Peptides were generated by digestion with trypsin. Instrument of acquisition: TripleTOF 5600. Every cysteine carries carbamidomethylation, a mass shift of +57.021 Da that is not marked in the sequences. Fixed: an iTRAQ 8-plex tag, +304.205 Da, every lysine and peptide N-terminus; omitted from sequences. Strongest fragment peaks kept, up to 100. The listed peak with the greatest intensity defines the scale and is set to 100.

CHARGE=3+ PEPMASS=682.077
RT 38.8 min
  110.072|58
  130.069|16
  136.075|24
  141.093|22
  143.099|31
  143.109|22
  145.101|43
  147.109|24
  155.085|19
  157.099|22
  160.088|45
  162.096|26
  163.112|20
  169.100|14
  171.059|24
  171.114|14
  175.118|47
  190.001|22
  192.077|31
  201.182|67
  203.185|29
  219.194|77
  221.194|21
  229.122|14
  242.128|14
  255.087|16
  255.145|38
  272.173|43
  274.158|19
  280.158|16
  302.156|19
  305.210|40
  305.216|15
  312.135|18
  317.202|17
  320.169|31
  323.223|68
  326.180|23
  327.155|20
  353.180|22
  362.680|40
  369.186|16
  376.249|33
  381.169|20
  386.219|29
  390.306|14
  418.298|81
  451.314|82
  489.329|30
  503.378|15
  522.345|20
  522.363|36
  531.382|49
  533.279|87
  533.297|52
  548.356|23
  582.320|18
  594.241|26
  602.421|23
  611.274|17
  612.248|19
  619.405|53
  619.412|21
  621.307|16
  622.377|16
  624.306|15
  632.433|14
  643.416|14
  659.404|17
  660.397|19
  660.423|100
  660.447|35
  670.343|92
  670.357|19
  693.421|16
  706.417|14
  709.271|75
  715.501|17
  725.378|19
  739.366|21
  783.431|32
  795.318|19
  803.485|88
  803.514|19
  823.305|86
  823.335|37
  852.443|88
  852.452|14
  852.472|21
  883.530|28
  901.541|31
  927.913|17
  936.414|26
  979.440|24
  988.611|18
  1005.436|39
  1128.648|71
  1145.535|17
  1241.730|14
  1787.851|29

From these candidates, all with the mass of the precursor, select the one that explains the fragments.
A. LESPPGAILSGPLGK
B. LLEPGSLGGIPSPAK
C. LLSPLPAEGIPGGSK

Pick B, LLEPGSLGGIPSPAK. Ion matches (b and y): 2 for A, 10 for B and 3 for C.

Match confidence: 99%
Identified fragments: [(660.42, "b3"), (803.49, "y5"), (451.31, "y1"), (418.30, "b1"), (1128.65, "b9"), (619.41, "y3"), (531.38, "b2"), (305.21, "intact tag"), (522.36, "y2"), (901.54, "b6"), (883.53, "b6-18"), (353.18, "internal PSPA"), (503.38, "a2"), (632.43, "a3"), (1241.73, "b10"), (390.31, "a1")]